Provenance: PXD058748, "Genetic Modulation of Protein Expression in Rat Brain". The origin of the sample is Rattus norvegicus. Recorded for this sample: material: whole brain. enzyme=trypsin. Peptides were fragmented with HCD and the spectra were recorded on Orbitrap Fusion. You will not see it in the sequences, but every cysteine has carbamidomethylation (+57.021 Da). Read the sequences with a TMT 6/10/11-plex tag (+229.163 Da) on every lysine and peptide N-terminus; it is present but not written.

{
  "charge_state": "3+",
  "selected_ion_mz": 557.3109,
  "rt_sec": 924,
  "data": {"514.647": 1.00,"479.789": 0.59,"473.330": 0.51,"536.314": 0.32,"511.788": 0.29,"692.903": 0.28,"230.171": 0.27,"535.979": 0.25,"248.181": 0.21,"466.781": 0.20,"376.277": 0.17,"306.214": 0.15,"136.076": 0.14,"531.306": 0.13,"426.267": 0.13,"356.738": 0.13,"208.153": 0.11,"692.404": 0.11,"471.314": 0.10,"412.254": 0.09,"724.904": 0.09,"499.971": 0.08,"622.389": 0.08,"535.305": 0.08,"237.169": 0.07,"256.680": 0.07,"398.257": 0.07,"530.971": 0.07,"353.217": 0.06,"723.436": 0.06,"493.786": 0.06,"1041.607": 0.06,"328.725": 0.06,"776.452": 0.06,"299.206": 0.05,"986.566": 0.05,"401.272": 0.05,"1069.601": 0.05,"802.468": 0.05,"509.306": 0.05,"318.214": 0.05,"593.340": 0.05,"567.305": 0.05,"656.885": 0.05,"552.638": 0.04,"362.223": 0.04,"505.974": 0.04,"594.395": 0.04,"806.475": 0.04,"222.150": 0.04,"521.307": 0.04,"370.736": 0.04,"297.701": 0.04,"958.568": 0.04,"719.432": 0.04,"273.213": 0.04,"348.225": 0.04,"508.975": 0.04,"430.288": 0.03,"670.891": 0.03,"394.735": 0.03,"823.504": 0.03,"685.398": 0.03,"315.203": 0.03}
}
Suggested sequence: GRPVTM[+15.9949]YM[+15.9949]PK - probable, 90%
Mass error: +0.7 ppm
Matched intensity: 30%
Cleavages seen: 4 of 9
Organism: Rattus norvegicus
Ions assigned: 473.330 -> y2, 536.314 -> prec-CH4SO+++ 13C, 230.171 -> whole tag, 535.979 -> prec-CH4SO+++, 376.277 -> y1, 136.076 -> imm Y, 426.267 -> b2-NH3, 622.389 -> b4-NH3, 237.169 -> y2++, 723.436 -> b5-NH3, 986.566 -> b7-CH4SO, 362.223 -> b5-NH3++, 222.150 -> b2++, 370.736 -> b5++, 719.432 -> y4-CH4SO, 823.504 -> b6-CH4SO